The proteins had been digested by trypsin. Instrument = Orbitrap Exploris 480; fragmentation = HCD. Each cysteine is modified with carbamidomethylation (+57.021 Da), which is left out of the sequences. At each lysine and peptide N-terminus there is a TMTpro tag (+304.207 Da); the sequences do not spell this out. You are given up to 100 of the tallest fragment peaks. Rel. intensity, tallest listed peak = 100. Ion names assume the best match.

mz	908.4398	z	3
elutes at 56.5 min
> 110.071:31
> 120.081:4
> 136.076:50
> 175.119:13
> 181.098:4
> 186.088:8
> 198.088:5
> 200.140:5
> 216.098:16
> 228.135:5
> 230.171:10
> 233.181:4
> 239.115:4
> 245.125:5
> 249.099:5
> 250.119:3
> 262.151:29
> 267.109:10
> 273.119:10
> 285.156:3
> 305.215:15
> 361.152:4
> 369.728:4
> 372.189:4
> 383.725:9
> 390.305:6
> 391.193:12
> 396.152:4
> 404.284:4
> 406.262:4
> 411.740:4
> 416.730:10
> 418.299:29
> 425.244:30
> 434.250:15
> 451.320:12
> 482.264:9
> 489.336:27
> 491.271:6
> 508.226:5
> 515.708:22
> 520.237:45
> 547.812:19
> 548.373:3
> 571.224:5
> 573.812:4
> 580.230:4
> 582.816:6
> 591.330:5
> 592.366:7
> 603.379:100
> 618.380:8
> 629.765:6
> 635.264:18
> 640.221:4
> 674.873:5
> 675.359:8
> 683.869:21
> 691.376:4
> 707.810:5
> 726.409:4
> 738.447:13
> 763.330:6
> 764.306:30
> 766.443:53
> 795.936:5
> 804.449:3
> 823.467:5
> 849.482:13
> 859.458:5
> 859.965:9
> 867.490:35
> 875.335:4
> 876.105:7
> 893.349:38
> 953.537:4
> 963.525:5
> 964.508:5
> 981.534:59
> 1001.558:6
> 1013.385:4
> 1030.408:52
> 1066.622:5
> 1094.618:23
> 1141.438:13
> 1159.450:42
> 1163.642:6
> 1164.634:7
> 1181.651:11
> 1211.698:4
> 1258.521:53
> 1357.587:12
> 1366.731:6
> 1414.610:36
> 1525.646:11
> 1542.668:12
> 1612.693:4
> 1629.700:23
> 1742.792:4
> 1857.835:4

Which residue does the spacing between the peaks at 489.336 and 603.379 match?
Difference 114.043, in line with asparagine (N) (residue mass 114.043).

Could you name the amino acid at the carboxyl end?
That is arginine (R).

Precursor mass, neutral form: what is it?
That works out to 2722.298 Da: (m/z − 1.00728) × 3.

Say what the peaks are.
110.07 (immonium H), 136.08 (immonium Y), 175.12 (y1), 186.09 (int(AN)), 198.09 (int(TN-H2O)), 200.14 (int(NL-CO)), 216.10 (int(TN)), 228.14 (int(NL)), 239.12 (int(EH-CO)), 245.13 (y2-NH3), 249.10 (int(EH-H2O)), 262.15 (y2), 267.11 (int(EH)), 273.12 (int(SQG)), 285.16 (int(QGV)), 305.22 (tag ion), 372.19 (int(SQGV)), 390.31 (a1), 391.19 (y3), 396.15 (int(EHE)), 418.30 (b1), 489.34 (b2), 515.71 (y8(2+)), 520.24 (y4), 571.22 (y9-H2O(2+)), 580.23 (y9(2+)), 603.38 (b3), 629.77 (y10(2+)), 635.26 (y5), 707.81 (y12(2+)), 738.45 (a4), 763.33 (y13-NH3(2+)), 764.31 (y6), 766.44 (b4), 849.48 (b5-H2O), 867.49 (b5), 875.34 (y7-H2O), 893.35 (y7), 953.54 (a6), 963.53 (b6-H2O), 964.51 (b6-NH3), 981.53 (b6), 1013.39 (y8-NH3), 1030.41 (y8), 1066.62 (a7), 1094.62 (b7), 1141.44 (y9-H2O), 1159.45 (y9), 1163.64 (b8-H2O), 1181.65 (b8), 1258.52 (y10), 1357.59 (y11), 1366.73 (b10), 1414.61 (y12), 1525.65 (y13-NH3), 1542.67 (y13), 1629.70 (y14), 1742.79 (y15)

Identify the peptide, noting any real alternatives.
LANYTNLSQGVVEHEEDEESR
Conf.: very strong, 99%
Runners-up: -

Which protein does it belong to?
Solute carrier family 12 member 7 (SLC12A7, Q9Y666), residues 89 to 109.